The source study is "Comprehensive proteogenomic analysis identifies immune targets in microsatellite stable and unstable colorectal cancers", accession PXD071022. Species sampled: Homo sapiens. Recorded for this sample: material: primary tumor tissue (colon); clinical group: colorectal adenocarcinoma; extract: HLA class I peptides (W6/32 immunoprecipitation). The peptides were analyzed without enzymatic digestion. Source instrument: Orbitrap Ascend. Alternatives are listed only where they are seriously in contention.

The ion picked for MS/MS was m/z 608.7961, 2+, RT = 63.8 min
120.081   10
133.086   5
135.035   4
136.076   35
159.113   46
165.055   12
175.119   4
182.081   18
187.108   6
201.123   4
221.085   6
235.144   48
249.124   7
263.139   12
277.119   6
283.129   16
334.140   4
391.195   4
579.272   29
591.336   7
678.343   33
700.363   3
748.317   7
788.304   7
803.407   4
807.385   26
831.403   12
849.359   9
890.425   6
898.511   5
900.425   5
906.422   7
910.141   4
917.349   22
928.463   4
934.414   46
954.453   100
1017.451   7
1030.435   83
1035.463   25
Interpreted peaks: {"y8": 954.453, "a2": 235.144, "immonium Y": 136.076, "y6": 678.343, "y5": 579.272, "y7": 807.385, "b2": 263.139, "immonium F": 120.081, "internal FE-CO": 249.124, "internal FE": 277.119, "y1": 175.119, "y3": 391.195}
Plausible peptides: {"YVFEVSTSER": "firm, 99%"}
Modified residues: none
Explained intensity: 45%
Protein match: Transcriptional enhancer factor TEF-4 (TEAD2, Q15562)
Residues: 426-435
Neutral mass: 1215.578 Da
Order taken from the database: Y1-V2, S6-T7, S8-E9
Likely interfering peptide: SVIERDMCTY/2 at m/z 608.77, with y1 182.081, b2 187.108, y2 283.129, b6 700.363, y6 788.304, b7 831.403, y7 917.349, b8 934.414, y8 1030.435, b9 1035.463